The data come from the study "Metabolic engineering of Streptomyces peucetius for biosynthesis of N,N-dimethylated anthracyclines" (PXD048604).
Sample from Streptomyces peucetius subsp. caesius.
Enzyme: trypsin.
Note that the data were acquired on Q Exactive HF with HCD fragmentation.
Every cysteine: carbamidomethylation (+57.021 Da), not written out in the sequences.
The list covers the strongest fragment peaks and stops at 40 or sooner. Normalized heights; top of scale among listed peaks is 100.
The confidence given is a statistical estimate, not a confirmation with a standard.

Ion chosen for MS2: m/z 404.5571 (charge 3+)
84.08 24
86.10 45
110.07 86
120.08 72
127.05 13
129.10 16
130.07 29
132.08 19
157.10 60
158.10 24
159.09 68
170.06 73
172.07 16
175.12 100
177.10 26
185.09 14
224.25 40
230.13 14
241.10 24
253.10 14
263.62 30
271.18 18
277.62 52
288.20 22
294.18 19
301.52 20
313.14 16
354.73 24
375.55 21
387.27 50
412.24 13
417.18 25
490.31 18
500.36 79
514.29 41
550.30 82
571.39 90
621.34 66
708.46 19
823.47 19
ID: SPGFDHALVLR, probability 0.99
Formula: C55H86N16O15
Monoisotopic mass: 1210.6459 Da
Error: +3.0 ppm
Explained intensity: 56%
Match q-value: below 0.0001
Protein match: Amino acid adenylation domain-containing protein (OGH68_30815, A0ABY6IFC3)
Residues: 4330-4340
Residues whose order the peaks leave open: G3-F4
Assigned peaks:
y1	175.12
y5	571.39
immonium H	110.07
y4	500.36
immonium F	120.08
a2	157.10
y3	387.27
immonium L/I	86.10
y9++	514.29
internal PGFD	417.18
y6++	354.73
y1-NH3	158.10
y2	288.20
y10+++	375.55
y7	823.47
y6	708.46
y2-NH3	271.18
b2	185.09
internal DH	253.10
y7++	412.24